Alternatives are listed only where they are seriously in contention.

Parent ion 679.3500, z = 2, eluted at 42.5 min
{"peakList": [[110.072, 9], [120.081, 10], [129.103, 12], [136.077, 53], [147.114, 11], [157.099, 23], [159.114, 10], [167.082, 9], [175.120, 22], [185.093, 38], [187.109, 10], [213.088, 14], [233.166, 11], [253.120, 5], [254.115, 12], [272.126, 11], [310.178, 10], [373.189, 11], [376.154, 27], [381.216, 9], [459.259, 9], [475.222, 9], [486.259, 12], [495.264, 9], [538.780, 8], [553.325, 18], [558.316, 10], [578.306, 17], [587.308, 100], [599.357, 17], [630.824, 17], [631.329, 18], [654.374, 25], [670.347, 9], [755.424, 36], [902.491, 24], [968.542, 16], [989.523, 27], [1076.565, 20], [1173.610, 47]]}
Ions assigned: [(175.120, "y1 +R"), (553.325, "y5"), (654.374, "y6 +T"), (755.424, "y7 +T"), (902.491, "y8 +F"), (989.523, "y9 +S"), (495.264, "y9++"), (1076.565, "y10 +S"), (538.780, "y10++"), (1173.610, "y11 +P"), (587.308, "y11++"), (630.824, "y12++ +S"), (185.093, "b2 +PS"), (486.259, "y9-H2O++"), (578.306, "y11-H2O++"), (167.082, "b2-H2O"), (157.099, "a2"), (670.347, "precursor-H2O++"), (254.115, "internal SPS-H2O"), (272.126, "internal SPS"), (110.072, "H immonium"), (120.081, "F immonium"), (631.329, "y12++ isotope")]
Peptide call: PSPSSFTTGHLAR
Certainty: 99%
Modified residues: none | Molecular formula: C59H92N18O19 | Error: +5.0 ppm | Intensity explained: 68% | Bond coverage: 9 of 12 | Protein match: Ras and Rab interactor 1 (RIN1, Q13671) | Location: 15-27 | Protein's organism: Homo sapiens | Neutral mass: 1356.685 Da

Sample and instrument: Sample: Homo sapiens. How were the ions fragmented? By HCD.